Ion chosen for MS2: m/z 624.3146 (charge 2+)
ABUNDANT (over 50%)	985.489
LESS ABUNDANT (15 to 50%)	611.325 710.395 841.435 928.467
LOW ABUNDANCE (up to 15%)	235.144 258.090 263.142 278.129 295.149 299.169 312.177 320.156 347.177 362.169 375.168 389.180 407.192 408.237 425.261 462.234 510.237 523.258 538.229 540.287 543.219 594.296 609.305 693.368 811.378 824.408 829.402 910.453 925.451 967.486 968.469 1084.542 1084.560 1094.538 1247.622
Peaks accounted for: 312.18 = y2 | 425.26 = y3 | 540.29 = y4 | 611.33 = y5 | 710.40 = y6 | 841.44 = y7 | 928.47 = y8 | 985.49 = y9 | 1084.56 = y10 | 263.14 = b2 | 320.16 = b3 | 407.19 = b4 | 538.23 = b5 | 295.15 = y2-NH3 | 408.24 = y3-NH3 | 523.26 = y4-NH3 | 594.30 = y5-NH3 | 693.37 = y6-NH3 | 824.41 = y7-NH3 | 910.45 = y8-H2O | 967.49 = y9-H2O | 968.47 = y9-NH3 | 389.18 = b4-H2O | 235.14 = a2 | 510.24 = a5 | 1247.62 = precursor | 375.17 = int(VGSM)
Peptide candidates:
  YVGSMVADIHR [firm, 99%]
Modified residues: none
Molecular formula: C54H86N16O16S
Calculated monoisotopic mass: 1246.6128 Da
Error: +1.4 ppm
Matched intensity: 93%
Bond coverage: 9 of 10
From protein: Fructose-1,6-bisphosphatase 1 (Fbp1, Q9QXD6)
Location: 245-255
Precursor neutral mass: 1246.615 Da

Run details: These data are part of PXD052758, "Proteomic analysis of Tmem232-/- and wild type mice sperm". This one is from Mus musculus. Recorded for this sample: material: sperm from caudal epididymis; time: 8 weeks old; multiplexed genotypes: Tmem232 knockout and wild type. Enzymatic digestion was performed using trypsin. The peptides were measured on timsTOF Pro. Peaks come from MaxQuant's processed lists, in which most multiply charged fragments are given as 1+.